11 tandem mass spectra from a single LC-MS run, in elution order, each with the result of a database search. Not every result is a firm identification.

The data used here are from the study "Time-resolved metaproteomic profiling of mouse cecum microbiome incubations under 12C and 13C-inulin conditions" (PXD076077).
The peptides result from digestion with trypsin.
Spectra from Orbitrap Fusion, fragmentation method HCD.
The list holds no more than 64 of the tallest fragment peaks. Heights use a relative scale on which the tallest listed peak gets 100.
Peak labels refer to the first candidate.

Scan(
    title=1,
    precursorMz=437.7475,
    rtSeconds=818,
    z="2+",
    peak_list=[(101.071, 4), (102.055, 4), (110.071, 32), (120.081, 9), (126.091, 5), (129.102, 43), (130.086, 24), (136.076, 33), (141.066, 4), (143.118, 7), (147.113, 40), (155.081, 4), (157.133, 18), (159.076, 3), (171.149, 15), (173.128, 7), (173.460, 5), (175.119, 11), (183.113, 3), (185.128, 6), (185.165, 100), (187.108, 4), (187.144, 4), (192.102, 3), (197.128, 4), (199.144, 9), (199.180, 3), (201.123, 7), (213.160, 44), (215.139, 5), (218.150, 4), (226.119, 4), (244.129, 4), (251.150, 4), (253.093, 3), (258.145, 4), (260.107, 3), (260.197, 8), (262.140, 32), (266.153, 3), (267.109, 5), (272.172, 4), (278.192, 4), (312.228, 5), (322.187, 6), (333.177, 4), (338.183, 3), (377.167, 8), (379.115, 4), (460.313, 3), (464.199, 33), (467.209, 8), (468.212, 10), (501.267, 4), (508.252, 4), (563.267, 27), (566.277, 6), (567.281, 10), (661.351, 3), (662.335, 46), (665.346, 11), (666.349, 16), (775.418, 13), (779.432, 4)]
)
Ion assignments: y1-H2O 129.102, y1-NH3 130.086, y1 147.113, internal VV-CO 171.149, a2 185.165, internal VS 187.108, internal VV 199.144, b2 213.160, y2-H2O 244.129, y2 262.140, b3 312.228, y3 377.167, y4 464.199, y5 563.267, y6 662.335, y7 775.418
Putative peptide: VLVVSDDK - very strong
Matched intensity: 58% | Backbone bonds with an ion: 7 of 7

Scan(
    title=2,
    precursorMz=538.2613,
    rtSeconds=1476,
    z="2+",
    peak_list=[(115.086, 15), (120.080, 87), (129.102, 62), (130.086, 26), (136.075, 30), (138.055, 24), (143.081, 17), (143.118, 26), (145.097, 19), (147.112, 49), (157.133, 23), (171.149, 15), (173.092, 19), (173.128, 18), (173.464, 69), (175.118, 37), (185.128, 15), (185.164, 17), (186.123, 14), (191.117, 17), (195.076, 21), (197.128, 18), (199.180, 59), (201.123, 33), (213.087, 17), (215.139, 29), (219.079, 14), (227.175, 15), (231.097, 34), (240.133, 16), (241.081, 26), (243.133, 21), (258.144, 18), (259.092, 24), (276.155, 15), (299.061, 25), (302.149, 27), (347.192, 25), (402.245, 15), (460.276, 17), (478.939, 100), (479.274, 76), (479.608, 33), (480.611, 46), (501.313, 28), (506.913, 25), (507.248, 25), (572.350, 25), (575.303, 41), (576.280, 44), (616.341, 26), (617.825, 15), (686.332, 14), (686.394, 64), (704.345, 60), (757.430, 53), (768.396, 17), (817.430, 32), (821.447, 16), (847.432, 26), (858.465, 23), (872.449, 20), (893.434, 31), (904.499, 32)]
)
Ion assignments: y1-H2O 129.102, y1-NH3 130.086, y1 147.112, a2 231.097, b2-H2O 241.081, y2-H2O 258.144, b2 259.092, y2 276.155, y3 347.192, y4 460.276, y5 575.303, y6-H2O 686.332, y6 704.345, y7 817.430
Putative peptide: EEIEDLAEK - very strong
Matched intensity: 23% | Backbone bonds with an ion: 7 of 8

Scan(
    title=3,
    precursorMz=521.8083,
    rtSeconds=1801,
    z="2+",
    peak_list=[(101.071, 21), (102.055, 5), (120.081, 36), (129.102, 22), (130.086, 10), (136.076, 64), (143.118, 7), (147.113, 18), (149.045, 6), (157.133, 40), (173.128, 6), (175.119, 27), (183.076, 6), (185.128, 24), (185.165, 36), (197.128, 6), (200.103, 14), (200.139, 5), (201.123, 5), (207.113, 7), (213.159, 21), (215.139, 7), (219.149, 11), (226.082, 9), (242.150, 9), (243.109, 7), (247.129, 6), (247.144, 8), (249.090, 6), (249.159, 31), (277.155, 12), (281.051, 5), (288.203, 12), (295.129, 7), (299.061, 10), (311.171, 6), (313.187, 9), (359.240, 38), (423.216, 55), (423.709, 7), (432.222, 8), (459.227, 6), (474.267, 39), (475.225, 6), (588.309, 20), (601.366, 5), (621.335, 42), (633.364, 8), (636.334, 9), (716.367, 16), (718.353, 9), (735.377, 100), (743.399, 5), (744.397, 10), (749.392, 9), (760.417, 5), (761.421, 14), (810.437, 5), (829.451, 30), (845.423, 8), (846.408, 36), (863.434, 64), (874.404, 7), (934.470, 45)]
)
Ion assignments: none made
Putative peptide: not identified

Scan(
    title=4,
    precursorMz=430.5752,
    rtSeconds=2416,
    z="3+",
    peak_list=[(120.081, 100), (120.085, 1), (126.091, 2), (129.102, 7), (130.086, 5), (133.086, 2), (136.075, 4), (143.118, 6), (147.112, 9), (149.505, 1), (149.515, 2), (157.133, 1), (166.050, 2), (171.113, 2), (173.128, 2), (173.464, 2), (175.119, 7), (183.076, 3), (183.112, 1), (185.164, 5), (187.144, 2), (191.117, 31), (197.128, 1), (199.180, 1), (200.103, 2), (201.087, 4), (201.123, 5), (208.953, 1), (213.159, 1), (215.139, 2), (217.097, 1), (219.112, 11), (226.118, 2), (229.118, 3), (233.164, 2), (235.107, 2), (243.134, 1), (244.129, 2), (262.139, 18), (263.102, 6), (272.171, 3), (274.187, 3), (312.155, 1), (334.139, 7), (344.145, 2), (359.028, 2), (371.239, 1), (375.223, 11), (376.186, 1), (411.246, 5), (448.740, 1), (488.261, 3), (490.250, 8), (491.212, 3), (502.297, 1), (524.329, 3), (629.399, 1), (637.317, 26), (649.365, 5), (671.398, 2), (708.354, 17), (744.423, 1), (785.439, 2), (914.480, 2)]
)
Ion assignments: none made
Putative peptide: none found

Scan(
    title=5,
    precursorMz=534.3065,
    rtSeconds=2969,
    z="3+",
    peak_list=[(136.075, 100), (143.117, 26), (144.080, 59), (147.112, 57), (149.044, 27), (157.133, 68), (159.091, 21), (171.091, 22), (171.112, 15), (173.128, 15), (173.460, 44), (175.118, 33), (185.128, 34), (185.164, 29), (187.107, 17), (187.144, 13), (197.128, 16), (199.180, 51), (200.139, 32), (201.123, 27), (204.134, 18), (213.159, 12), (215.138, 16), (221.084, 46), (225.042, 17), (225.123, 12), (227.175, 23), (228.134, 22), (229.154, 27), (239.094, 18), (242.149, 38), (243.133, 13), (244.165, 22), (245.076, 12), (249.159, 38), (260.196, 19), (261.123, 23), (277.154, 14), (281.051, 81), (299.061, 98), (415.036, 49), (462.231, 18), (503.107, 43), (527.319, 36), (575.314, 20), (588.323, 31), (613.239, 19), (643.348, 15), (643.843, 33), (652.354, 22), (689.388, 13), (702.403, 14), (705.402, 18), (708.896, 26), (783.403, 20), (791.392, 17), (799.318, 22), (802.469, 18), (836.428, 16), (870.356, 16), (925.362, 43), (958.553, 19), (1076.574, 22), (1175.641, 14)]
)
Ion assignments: Y immonium 136.075, y1 147.112, a2 157.133, b2 185.128, y2 260.196, y10++ 588.323, y11-H2O++ 643.348, y11-NH3++ 643.843, y11++ 652.354, y12++ 708.896, y9 1076.574, y10 1175.641
Putative peptide: ALLQVDADYRPVLK - moderate

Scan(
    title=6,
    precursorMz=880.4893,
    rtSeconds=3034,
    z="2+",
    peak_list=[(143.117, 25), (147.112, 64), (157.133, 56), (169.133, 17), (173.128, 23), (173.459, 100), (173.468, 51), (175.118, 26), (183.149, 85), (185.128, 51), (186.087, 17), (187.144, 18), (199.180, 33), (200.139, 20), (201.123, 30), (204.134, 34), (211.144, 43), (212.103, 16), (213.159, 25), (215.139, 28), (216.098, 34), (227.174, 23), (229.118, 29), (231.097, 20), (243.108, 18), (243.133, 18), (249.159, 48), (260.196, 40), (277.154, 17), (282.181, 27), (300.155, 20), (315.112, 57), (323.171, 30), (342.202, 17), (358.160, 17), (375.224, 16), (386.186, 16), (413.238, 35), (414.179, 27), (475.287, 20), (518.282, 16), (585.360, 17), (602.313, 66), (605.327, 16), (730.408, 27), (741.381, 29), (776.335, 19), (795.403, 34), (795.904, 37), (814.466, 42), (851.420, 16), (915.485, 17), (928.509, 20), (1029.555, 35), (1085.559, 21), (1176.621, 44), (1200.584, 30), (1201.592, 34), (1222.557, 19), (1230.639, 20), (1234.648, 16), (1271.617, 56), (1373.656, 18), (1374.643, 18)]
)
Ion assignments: none made
Putative peptide: not identified

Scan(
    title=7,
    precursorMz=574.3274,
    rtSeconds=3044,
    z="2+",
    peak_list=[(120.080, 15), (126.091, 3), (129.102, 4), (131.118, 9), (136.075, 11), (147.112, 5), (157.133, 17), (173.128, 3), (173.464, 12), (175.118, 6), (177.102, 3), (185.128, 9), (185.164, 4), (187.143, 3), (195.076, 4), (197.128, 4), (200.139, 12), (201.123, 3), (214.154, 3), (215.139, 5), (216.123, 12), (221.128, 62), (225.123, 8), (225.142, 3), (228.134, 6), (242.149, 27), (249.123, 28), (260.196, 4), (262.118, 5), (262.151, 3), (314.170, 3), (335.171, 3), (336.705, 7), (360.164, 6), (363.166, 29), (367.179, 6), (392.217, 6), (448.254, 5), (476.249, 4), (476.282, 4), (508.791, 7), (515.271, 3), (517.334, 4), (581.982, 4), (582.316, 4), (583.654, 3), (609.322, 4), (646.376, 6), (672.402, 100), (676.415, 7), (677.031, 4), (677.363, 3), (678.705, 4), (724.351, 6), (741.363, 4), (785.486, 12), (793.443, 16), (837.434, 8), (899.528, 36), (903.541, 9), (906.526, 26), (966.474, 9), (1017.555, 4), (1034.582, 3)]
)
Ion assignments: F immonium 120.080, internal VT-CO 173.128, y1 175.118, internal TI-CO 187.143, internal PV 197.128, internal NL-CO 200.139, internal VT 201.123, internal TI 215.139, a2 221.128, internal NL 228.134, b2 249.123, internal FN 262.118, y2 262.151, a3 335.171, y6++ 336.705, b3 363.166, a4 448.254, b4 476.249, y4 476.282, y6 672.402, y7 785.486, y8 899.528
Putative peptide: TFNLPVTISR - strong
Matched intensity: 54% | Backbone bonds with an ion: 6 of 9

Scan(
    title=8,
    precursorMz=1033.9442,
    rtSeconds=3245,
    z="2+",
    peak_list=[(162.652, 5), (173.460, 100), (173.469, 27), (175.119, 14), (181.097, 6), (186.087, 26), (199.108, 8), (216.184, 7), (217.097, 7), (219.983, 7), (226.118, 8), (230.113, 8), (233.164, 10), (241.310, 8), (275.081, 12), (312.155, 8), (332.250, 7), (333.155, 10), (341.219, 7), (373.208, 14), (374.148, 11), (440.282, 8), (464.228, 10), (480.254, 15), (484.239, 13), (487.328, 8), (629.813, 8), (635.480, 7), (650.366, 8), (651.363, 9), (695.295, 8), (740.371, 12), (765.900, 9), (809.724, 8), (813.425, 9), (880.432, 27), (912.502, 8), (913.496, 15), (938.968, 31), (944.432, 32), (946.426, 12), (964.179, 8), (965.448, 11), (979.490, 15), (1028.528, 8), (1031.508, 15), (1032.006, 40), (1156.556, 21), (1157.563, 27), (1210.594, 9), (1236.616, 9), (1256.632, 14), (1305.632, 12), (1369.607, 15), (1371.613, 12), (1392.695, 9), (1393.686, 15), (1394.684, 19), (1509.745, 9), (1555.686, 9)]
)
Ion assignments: y1 175.119, b2 186.087, b3 333.155, y4 464.228, y6 740.371, y10 1156.556, y10 M+1 1157.563
Putative peptide: ANFMGEC(cam)TEVGMYLAMSR - moderate

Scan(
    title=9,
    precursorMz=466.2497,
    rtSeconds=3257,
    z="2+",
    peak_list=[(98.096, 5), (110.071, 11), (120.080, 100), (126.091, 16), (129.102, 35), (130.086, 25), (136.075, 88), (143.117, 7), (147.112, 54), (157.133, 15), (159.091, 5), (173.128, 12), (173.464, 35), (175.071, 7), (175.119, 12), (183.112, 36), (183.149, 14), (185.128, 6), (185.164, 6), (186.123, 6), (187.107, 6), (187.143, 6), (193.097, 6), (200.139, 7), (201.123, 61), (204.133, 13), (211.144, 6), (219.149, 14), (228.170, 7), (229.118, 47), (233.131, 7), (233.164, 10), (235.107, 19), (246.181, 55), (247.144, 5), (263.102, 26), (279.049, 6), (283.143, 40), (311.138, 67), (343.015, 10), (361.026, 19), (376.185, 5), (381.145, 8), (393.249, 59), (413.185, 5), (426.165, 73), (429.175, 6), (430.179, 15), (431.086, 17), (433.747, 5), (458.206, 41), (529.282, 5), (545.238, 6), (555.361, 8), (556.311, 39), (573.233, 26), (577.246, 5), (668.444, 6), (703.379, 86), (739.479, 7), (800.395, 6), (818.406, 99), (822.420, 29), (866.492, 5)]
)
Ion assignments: F immonium 120.080, y1-H2O 129.102, y1-NH3 130.086, Y immonium 136.075, y1 147.112, a2 201.123, internal FV-CO 219.149, y2-H2O 228.170, b2 229.118, internal DF-CO 235.107, y2 246.181, internal FV 247.144, internal DF 263.102, internal FY-CO 283.143, internal FY 311.138, b3 376.185, y3 393.249, internal DFY 426.165, internal FYF 458.206, y4 556.311, internal DFYF 573.233, y5 703.379, y6-H2O 800.395, y6 818.406
Putative peptide: IDFYFVK - strong
Matched intensity: 72% | Backbone bonds with an ion: 6 of 6

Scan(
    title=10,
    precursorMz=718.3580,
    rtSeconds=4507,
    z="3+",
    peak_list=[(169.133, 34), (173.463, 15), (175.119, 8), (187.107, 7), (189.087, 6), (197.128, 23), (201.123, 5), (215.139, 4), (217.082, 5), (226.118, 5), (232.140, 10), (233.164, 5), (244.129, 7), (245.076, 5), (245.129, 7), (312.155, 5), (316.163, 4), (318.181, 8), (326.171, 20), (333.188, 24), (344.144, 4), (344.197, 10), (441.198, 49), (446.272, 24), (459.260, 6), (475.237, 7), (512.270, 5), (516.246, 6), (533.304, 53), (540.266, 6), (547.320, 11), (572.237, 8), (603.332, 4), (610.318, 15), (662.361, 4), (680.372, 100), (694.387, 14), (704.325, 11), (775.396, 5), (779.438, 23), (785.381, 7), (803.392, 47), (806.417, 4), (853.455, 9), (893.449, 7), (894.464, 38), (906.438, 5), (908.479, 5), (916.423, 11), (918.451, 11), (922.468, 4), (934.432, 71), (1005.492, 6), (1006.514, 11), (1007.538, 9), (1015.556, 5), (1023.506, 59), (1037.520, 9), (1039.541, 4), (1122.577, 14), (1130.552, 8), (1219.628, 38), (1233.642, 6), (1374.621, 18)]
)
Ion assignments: none made
Putative peptide: no reliable match

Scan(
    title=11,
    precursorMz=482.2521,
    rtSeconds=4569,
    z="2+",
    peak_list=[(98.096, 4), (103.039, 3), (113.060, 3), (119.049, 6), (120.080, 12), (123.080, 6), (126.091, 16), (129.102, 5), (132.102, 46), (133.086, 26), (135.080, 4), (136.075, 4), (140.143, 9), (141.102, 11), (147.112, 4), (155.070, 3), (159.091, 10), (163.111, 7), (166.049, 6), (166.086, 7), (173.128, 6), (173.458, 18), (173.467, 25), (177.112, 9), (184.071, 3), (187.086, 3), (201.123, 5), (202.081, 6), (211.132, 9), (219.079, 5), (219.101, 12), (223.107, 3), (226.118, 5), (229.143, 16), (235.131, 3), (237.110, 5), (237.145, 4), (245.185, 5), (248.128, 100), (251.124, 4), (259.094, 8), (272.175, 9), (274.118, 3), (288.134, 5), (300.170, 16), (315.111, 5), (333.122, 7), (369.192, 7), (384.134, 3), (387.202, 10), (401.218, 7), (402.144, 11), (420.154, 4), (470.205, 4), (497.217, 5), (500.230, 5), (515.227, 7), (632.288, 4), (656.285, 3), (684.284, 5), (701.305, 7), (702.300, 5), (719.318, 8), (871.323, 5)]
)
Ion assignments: y1 132.102, W immonium 159.091, y2 245.185, a2 272.175, b2 300.170, internal SMN-H2O 315.111, internal SMN 333.122, b3-H2O 369.192, b3 387.202, internal SMNS 420.154, b4-H2O 500.230, b5 632.288, b6-H2O 701.305, b6 719.318
Putative peptide: LWSMNSIL - moderate